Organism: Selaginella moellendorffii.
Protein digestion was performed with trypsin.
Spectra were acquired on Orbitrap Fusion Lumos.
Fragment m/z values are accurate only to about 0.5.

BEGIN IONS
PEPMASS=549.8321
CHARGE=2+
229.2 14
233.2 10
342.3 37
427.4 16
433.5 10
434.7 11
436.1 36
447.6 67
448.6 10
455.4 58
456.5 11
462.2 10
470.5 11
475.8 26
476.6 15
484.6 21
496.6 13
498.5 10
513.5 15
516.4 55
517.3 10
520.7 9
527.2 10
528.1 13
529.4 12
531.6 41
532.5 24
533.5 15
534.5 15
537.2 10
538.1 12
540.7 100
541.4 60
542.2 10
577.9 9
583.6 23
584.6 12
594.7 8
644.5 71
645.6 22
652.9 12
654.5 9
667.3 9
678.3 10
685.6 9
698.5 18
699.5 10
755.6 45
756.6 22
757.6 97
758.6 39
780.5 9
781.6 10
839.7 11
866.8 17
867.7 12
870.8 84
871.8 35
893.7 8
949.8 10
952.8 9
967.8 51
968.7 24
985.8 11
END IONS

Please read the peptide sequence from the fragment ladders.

With m/z 549.8321 and charge 2+, the precursor has a neutral mass of 1097.650 Da.

y series, read from the C-terminus, beginning at water plus a proton (19.018):
y2 233.2: +214.2 = a gap that may be D + V, or L/I + T (this step gives no order)
y4 516.4: +283.2 = a gap that may be P + W (this step gives no order)
y5 644.5: +128.1 = K/Q
y6 757.6: +113.1 = L/I
y7 870.8: +113.2 = L/I
y8 985.8: +115.0 = D
From the final y ion to the whole peptide (MH+): 112.9 = L/I

b series, read from the N-terminus, starting from a proton (1.007):
b2 229.2: +228.2 = a gap that may be D + L/I, or E + V, or M + P, or N + N (this step gives no order)
b3 342.3: +113.1 = L/I
b4 455.4: +113.1 = L/I
b5 583.6: +128.2 = K/Q
b7 866.8: +283.2 = a gap that may be P + W (this step gives no order)
b8 967.8: +101.0 = T
The whole peptide (MH+ - H2O) lies 112.8 above the last b ion, matching L/I

These steps get as far as LDLL(K/Q)<283.2>TL, leaving the gaps open. L is written for L/I.

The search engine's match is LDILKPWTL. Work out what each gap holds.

Gap 283.2 -> PW (283.132)
Whole peptide: calculated 1097.648 Da, measured 1097.650.

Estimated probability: 99%
Marked peaks: 540.7 parent-H2O 2+; 757.6 y6; 870.8 y7; 644.5 y5; 455.4 b4; 516.4 y4; 967.8 b8; 758.6 y6 isotope; 342.3 b3; 436.1 y7 2+; 871.8 y7 isotope; 583.6 b5; 645.6 y5 isotope; 866.8 b7; 229.2 b2; 867.7 b7 isotope; 584.6 b5 isotope; 456.5 b4 isotope; 985.8 y8; 498.5 y4-H2O; 949.8 b8-H2O; 517.3 y4 isotope; 233.2 y2